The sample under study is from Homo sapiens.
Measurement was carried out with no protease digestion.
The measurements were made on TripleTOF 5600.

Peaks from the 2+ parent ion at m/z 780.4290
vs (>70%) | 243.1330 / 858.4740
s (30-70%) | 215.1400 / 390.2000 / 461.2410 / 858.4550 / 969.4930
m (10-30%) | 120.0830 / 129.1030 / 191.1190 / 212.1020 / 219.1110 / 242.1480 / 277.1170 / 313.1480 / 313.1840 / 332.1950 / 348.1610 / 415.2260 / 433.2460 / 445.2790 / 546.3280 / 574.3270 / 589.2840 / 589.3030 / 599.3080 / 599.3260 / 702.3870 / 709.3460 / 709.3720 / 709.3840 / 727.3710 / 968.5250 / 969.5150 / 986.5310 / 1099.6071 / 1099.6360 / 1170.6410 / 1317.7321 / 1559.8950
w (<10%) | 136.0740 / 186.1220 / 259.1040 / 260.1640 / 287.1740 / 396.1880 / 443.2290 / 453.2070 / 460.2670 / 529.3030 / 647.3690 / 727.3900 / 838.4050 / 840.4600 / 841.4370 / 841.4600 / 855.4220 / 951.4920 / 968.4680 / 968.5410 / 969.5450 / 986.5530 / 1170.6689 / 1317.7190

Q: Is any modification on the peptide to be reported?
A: Modifications to report: none.

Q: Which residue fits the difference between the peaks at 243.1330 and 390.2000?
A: Spacing 147.0670 -> phenylalanine (F), residue mass 147.0684.

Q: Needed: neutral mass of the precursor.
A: Result 1558.843 Da; calc: (m/z − 1.00728) × 2.

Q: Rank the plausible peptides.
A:
1. LEFAIQPNTTGKQL (0.99)

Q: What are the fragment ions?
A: 120.0830 -> imm. F | 212.1020 -> int PN | 215.1400 -> a2 | 243.1330 -> b2 | 260.1640 -> y2 | 277.1170 -> int EF | 287.1740 -> int TGK | 390.2000 -> b3 | 433.2460 -> a4 | 443.2290 -> b4-H2O | 445.2790 -> y4 | 461.2410 -> b4 | 529.3030 -> y5-NH3 | 546.3280 -> y5 | 574.3270 -> b5 | 647.3690 -> y6 | 702.3870 -> b6 | 840.4600 -> y8-H2O | 841.4370 -> y8-NH3 | 858.4740 -> y8 | 968.5250 -> y9-H2O | 969.4930 -> y9-NH3 | 986.5310 -> y9 | 1099.6071 -> y10 | 1170.6410 -> y11 | 1317.7190 -> y12

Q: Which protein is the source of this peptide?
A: Moesin (MSN, P26038), residues 16 to 29; it is shared, with other genes numbering 2.

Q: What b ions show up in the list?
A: b2, b3, b4, b5 and b6.